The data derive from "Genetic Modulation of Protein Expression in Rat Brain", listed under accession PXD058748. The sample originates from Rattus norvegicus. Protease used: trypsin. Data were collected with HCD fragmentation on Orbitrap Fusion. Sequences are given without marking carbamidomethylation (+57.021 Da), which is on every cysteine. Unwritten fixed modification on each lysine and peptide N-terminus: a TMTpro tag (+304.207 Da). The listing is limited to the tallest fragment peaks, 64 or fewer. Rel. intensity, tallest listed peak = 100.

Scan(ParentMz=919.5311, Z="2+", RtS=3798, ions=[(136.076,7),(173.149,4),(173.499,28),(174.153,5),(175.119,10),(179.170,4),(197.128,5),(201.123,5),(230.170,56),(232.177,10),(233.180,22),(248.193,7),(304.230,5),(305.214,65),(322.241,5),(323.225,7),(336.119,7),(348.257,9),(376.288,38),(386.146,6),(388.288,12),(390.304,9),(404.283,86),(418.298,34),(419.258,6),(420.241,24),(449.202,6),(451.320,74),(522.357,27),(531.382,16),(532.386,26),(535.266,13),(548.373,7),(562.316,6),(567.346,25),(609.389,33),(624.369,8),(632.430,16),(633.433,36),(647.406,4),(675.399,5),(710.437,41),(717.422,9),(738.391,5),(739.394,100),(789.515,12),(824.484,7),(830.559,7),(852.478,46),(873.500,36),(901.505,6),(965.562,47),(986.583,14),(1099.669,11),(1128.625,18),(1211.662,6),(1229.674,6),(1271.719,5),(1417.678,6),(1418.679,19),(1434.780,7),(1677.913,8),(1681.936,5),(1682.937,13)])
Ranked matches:
  VYGDIIYTSAK - firm, 99%
Precursor mass error: -0.3 ppm
Cleavages seen: 10 of 10
Protein's organism: Rattus norvegicus
Neutral mass: 1837.048 Da
Residues the ladder does not order: none
Identified fragments:
136.08	imm Y
305.21	whole tag
336.12	YGD internal
376.29	a1
404.28	b1
449.20	YGDI internal
451.32	y1
522.36	y2
567.35	b2
609.39	y3
624.37	b3
710.44	y4
739.39	b4
824.48	a5
852.48	b5
873.50	y5
965.56	b6
986.58	y6
1099.67	y7
1128.63	b7
1211.66	b8-H2O
1229.67	b8
1271.72	y9
1434.78	y10